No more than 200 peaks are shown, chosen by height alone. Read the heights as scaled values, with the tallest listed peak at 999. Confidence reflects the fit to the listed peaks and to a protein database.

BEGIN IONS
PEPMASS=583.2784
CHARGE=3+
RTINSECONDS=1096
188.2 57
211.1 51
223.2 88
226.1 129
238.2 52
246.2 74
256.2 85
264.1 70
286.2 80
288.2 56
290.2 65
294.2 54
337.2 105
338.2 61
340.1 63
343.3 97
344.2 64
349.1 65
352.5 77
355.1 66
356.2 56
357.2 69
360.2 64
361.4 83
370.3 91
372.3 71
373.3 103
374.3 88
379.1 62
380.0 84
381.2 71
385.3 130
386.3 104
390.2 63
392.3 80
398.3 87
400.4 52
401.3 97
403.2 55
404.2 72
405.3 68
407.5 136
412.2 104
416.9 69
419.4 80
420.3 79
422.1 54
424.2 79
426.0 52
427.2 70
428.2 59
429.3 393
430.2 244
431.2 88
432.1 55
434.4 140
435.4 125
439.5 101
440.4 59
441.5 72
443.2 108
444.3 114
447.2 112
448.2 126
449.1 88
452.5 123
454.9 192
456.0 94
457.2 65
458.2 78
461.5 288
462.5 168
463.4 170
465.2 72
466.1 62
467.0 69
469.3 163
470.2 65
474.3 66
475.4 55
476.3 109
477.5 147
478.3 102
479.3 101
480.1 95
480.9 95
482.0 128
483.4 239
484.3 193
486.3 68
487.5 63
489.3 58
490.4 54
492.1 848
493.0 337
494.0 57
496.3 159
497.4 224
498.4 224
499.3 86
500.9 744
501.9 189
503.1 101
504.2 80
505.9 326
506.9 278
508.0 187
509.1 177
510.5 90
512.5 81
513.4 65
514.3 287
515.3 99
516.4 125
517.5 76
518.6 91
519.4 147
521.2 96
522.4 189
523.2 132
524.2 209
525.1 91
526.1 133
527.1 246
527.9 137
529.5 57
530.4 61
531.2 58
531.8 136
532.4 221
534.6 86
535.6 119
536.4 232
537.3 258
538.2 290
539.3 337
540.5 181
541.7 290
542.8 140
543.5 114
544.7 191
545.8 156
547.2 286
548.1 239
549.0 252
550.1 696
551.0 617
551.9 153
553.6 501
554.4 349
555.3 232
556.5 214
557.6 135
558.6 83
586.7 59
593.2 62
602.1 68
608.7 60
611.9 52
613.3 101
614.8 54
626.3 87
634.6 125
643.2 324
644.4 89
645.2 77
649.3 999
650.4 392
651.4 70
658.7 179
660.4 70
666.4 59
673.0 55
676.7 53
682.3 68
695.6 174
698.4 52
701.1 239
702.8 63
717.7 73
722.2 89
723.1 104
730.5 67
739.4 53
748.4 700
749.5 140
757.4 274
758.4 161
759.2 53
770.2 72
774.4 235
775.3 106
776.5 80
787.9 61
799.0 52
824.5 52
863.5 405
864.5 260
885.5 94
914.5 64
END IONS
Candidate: (+27.99)-RAEEENKDVSTTANR [80%]; something else [20%]
Annotation:
ion	m/z
y3	360.2
y6	649.3
y7	748.4
y8	863.5
y10^2+	553.6
b2	256.2
b3	385.3
b4	514.3
b5	643.2
b6	757.4
b7	885.5
b8^2+	500.9
b9^2+	550.1
b2-18	238.2
b5-17	626.3
a3	357.2
b4-18 or y9^2+	496.3
b4 isotope	515.3
y6 isotope	650.4
y7 isotope	749.5
b6 isotope	758.4
y8 isotope	864.5

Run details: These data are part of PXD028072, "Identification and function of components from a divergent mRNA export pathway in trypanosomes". Sample organism: Trypanosoma cruzi Dm28c. The sample: strain: Dm28c; genotype: wild type. The enzyme used for digestion was trypsin. Acquisition was done on LTQ Orbitrap XL ETD. Fragment tolerance: 0.5 m/z.